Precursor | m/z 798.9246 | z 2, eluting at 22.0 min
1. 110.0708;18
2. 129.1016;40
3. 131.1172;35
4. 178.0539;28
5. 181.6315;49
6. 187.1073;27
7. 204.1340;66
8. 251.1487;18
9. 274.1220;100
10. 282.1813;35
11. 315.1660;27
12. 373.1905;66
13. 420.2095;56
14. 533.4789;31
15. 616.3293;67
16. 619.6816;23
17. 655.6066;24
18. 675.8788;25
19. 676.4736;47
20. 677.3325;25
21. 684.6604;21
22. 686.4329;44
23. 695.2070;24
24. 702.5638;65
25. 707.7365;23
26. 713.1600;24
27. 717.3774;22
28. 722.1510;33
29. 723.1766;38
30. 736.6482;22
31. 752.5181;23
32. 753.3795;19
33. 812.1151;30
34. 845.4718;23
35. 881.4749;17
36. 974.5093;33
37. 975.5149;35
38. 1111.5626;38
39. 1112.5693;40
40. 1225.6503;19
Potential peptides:
- LC[+57.0215]VLHEKTPVSEK[+57.0215] | tentative
- LC[+57.0215]VLHEKTPVSE[+57.0215]K | speculative
The site of the modification is ambiguous.
Peak annotations, assuming the first:
ion	m/z
imm. H	110.0708
y1-NH3	187.1073
y1	204.1340
b2	274.1220
y2-H2O	315.1660
b3	373.1905
y3	420.2095
y5	616.3293
y6	717.3774
y7	845.4718
y8	974.5093
y8 isotope	975.5149

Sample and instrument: The biological source of the sample is Mus musculus. Sample conditions: material: keratinocytes; genotype: Cre-inducible TurboID-MAP3K1 transgenic. Digestion was done with trypsin. Acquisition details: instrument Orbitrap Eclipse, fragmentation HCD.